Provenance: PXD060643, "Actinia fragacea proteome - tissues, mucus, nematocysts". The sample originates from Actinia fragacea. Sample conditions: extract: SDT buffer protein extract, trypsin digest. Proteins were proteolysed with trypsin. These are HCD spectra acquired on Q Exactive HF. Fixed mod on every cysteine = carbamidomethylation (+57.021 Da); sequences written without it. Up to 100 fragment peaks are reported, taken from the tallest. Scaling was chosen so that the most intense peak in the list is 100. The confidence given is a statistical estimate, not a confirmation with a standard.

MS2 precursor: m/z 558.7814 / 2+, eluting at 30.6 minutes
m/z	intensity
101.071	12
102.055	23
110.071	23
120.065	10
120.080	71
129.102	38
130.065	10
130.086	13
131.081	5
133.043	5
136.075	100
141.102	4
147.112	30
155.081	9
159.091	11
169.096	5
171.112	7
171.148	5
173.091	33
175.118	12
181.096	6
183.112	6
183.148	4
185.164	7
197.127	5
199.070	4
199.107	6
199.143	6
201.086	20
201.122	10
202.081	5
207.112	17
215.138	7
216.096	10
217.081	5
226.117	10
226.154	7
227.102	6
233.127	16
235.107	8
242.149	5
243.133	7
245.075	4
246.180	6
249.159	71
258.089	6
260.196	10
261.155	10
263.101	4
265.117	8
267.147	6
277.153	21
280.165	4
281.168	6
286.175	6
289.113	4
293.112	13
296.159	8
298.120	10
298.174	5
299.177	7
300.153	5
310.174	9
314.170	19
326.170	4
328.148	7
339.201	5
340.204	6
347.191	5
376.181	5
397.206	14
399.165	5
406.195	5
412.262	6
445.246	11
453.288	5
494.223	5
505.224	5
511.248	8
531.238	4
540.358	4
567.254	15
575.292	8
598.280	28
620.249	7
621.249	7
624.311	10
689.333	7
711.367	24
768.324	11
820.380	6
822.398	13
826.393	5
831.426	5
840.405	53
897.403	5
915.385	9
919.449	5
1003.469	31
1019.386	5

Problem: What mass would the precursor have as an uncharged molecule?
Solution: Neutral mass: 1115.548 Da; formula: (m/z − 1.00728) × 2.

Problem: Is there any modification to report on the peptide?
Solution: Nope.

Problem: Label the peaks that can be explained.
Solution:
y1: 147.112
y2: 310.174
y3: 397.206
y4: 511.248
y5: 598.280
y6: 711.367
y7: 840.405
y8: 1003.469
b2: 277.153
b3: 406.195
y1-H2O: 129.102
y1-NH3: 130.086
y4-NH3: 494.223
y7-H2O: 822.398
a2: 249.159
SNS internal: 289.113
immonium E: 102.055
immonium Y: 136.075

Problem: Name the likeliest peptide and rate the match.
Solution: IYELSNSYK
Estimated confidence: confident, 99%

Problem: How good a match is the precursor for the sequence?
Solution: Since the calculated m/z is 558.7822, the error works out to -1.5 ppm.

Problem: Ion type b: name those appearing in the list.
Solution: b2 and b3.